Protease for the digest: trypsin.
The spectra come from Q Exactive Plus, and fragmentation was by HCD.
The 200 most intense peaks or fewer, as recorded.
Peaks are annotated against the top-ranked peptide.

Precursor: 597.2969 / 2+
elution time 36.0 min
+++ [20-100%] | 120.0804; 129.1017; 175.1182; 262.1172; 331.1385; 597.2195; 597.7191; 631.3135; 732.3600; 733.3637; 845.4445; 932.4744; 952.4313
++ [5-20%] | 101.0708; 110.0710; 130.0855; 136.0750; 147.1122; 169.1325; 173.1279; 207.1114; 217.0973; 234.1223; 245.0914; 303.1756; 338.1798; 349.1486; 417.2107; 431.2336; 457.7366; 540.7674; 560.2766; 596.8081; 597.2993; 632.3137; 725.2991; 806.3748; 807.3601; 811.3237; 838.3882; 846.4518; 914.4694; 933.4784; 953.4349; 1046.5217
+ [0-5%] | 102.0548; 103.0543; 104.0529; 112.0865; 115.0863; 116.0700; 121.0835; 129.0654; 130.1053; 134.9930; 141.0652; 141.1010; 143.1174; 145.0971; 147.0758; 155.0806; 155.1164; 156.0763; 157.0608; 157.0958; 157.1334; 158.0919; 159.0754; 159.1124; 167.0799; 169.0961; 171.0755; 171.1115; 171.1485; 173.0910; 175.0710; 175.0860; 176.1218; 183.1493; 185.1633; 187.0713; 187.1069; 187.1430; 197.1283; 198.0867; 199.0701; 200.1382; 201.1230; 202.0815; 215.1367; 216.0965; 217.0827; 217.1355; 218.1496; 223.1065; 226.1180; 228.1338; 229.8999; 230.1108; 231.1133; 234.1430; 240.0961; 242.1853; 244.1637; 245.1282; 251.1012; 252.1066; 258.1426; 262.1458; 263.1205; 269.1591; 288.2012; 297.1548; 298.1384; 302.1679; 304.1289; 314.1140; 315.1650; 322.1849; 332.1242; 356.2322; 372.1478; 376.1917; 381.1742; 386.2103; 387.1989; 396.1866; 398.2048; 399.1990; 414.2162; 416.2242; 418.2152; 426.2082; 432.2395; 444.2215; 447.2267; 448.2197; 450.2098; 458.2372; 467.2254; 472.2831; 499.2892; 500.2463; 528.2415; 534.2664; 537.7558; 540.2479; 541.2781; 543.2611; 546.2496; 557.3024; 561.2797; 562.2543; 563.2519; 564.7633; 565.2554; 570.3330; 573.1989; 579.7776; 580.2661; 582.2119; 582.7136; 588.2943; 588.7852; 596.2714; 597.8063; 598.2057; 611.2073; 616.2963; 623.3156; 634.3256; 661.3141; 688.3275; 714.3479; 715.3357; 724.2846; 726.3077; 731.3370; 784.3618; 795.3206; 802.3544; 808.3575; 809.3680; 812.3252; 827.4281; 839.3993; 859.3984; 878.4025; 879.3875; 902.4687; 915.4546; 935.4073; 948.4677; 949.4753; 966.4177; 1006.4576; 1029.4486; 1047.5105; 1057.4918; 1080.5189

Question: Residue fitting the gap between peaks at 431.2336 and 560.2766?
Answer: Delta = 129.0430; match: glutamate (E) (residue mass 129.0426).

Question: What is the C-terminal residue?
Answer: R (arginine).

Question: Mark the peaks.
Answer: [(175.1182, "y1"), (303.1756, "y2"), (431.2336, "y3"), (560.2766, "y4"), (631.3135, "y5"), (732.3600, "y6"), (845.4445, "y7"), (932.4744, "y8"), (1046.5217, "y9"), (262.1172, "b2"), (349.1486, "b3"), (158.0919, "y1-NH3"), (714.3479, "y6-H2O"), (715.3357, "y6-NH3"), (827.4281, "y7-H2O"), (414.2162, "y7-H2O 2+"), (914.4694, "y8-H2O"), (915.4546, "y8-NH3"), (457.7366, "y8-H2O 2+"), (245.0914, "b2-NH3"), (331.1385, "b3-H2O"), (332.1242, "b3-NH3"), (444.2215, "b4-H2O"), (546.2496, "b5-NH3"), (234.1223, "a2"), (588.2943, "p-H2O 2+"), (588.7852, "p-NH3 2+"), (597.2993, "p 2+"), (145.0971, "internal TA-CO"), (155.0806, "internal TA-H2O"), (173.0910, "internal TA"), (173.1279, "internal SL-CO"), (187.1430, "internal LT-CO"), (197.1283, "internal LT-H2O"), (201.1230, "internal SL"), (202.0815, "internal NS"), (215.1367, "internal LT"), (297.1548, "internal NSL-H2O"), (302.1679, "internal SLT"), (315.1650, "internal NSL"), (101.0708, "imm(Q)"), (102.0548, "imm(E)"), (112.0865, "imm(R-NH3)"), (120.0804, "imm(F)"), (121.0835, "imm(F) isotope"), (176.1218, "y1 isotope"), (263.1205, "b2 isotope"), (432.2395, "y3 isotope"), (458.2372, "y8-H2O 2+ isotope"), (561.2797, "y4 isotope"), (597.8063, "p 2+ isotope"), (632.3137, "y5 isotope"), (733.3637, "y6 isotope"), (846.4518, "y7 isotope"), (933.4784, "y8 isotope")]

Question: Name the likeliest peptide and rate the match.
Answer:
#1 FNSLTAEQQR, probability 99%

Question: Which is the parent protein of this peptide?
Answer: Autonomous glycyl radical cofactor (grcA, Q9KPK6), residues 105 to 114.

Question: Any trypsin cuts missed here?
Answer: Count: 0.

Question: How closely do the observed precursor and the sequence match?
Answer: The calculated m/z is 597.2991, so the error is -3.7 ppm.